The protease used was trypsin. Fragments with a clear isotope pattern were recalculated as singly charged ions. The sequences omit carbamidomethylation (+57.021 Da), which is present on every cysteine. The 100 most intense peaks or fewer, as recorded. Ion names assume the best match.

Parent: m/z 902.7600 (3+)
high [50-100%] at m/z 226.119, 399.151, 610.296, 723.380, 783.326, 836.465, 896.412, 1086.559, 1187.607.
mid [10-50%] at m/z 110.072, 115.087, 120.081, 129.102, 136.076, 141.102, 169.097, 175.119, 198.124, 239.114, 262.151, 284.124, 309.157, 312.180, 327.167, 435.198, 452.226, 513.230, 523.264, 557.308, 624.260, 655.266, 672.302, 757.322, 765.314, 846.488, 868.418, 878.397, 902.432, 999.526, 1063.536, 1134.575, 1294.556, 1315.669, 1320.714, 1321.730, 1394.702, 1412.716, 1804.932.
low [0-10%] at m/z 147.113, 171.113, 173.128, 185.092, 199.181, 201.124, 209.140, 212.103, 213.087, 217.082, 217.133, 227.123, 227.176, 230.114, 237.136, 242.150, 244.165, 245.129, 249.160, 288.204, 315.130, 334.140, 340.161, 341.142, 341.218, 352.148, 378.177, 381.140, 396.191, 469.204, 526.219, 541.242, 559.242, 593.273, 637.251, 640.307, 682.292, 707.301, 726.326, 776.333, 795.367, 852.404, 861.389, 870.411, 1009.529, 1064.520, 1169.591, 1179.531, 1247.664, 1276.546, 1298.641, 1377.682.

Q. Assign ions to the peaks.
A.
175.119  y1
262.151  y2
452.226  y3
523.264  y4
610.296  y5
723.380  y6
836.465  y7
999.526  y8
1086.559  y9
1187.607  y10
1315.669  y11
1412.716  y12
239.114  b2
340.161  b3
469.204  b4
655.266  b6
783.326  b7
896.412  b8
1179.531  b11
1294.556  b12
435.198  y3-NH3
593.273  y5-NH3
1169.591  y10-H2O
1298.641  y11-NH3
1394.702  y12-H2O
765.314  b7-H2O
878.397  b8-H2O
1276.546  b12-H2O
868.418  a8
141.102  internal-PA-CO
169.097  internal-PA
173.128  internal-IS-CO
185.092  internal-DP-CO
198.124  internal-PQ-CO
199.181  internal-LI-CO
201.124  internal-IS
212.103  internal-QT-H2O
213.087  internal-DP
226.119  internal-PQ
227.176  internal-LI
230.114  internal-QT
242.150  internal-QL
284.124  internal-PAD
309.157  internal-PQT-H2O
315.130  internal-GEQ
327.167  internal-PQT
334.140  internal-TSY-H2O
352.148  internal-TSY
399.151  internal-PADD
624.260  internal-PADDPQ
110.072  Imm-H
136.076  Imm-Y
227.123  internal-PQ M+1

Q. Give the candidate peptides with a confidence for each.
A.
* THTEGEQLPADDPQTSYLISAW[+3.9949]SR: good, 90%